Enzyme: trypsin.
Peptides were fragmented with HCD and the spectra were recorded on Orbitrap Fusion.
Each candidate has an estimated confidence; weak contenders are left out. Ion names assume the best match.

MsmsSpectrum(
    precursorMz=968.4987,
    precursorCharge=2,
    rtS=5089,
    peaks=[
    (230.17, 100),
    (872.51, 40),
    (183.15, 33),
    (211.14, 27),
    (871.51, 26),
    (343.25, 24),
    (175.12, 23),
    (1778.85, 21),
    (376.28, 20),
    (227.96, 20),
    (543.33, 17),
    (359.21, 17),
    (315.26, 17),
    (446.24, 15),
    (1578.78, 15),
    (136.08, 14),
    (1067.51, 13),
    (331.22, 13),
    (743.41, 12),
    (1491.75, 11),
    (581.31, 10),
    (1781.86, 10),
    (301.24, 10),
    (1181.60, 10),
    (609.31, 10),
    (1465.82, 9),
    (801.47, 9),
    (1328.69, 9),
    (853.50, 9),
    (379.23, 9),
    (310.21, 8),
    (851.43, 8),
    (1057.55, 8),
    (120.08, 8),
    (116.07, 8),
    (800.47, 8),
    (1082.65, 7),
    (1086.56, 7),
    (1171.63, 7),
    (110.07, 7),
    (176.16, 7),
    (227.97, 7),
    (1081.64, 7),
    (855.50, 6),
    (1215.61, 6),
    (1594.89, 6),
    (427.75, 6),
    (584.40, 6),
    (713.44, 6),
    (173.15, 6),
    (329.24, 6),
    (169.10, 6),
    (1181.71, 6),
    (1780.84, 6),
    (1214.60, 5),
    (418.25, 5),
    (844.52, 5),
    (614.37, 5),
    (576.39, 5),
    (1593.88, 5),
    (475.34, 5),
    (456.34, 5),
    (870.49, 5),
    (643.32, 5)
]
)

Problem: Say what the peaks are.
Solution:
mz,ion
136.08,immonium Y
175.12,y1
230.17,intact tag
331.22,a1
359.21,b1
418.25,a2
446.24,b2
581.31,a3
609.31,b3
643.32,y5
851.43,b5
1067.51,b7
1214.60,y10
1215.61,y10 iso1

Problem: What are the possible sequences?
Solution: [TMT6plex]-ESYIESELIYAYAR
Assignment confidence: 99%
Other possibilities: none in contention

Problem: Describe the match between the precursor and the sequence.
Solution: The theoretical value, m/z 968.4987, yields a relative error of 0.0 ppm.